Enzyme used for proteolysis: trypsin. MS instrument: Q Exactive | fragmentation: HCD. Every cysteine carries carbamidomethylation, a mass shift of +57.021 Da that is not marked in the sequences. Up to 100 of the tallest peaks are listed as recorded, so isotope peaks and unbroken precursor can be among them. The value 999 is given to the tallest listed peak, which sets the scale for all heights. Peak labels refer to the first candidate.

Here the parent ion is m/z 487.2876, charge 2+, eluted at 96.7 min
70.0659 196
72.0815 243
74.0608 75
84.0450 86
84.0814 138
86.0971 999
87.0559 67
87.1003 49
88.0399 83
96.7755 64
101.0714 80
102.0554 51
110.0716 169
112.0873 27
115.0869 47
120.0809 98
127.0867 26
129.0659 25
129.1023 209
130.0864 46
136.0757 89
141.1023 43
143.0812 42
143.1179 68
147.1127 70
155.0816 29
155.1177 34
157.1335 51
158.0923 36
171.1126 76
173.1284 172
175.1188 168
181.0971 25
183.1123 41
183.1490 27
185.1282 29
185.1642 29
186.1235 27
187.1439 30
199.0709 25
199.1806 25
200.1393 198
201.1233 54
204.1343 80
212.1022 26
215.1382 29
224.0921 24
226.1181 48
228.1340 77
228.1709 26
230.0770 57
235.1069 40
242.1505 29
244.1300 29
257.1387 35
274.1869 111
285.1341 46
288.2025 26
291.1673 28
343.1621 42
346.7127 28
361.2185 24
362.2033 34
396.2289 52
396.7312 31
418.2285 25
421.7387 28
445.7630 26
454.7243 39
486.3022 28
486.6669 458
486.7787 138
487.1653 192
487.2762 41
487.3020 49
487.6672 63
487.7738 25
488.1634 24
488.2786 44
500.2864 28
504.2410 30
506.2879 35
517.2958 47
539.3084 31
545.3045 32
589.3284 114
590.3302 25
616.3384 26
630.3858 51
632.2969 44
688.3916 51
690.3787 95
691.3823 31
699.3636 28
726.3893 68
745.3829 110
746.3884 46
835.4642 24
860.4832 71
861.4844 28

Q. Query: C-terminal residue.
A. It is lysine (K).

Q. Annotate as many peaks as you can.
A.
mz,ion
147.1127,y1+ +K
204.1343,y2+ +G
291.1673,y3+ +S
362.2033,y4+ +A
589.3284,y7+ +GGI
690.3787,y8+ +T
860.4832,y10+ +GL
171.1126,b2+ +IG
129.1023,y1-H2O+
130.0864,y1-NH3+
186.1235,y2-H2O+
421.7387,y10-H2O++
143.1179,a2+
228.1340,internal-GGI
242.1505,internal-GIA
74.0608,Imm-T
84.0814,Imm-K-NH3
86.0971,Imm-L/I
87.1003,Imm-L/I isotope
590.3302,y7+ isotope
691.3823,y8+ isotope
861.4844,y10+ isotope

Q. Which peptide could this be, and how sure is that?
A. IGLTGGIASGK - 99%

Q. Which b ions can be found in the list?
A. b2.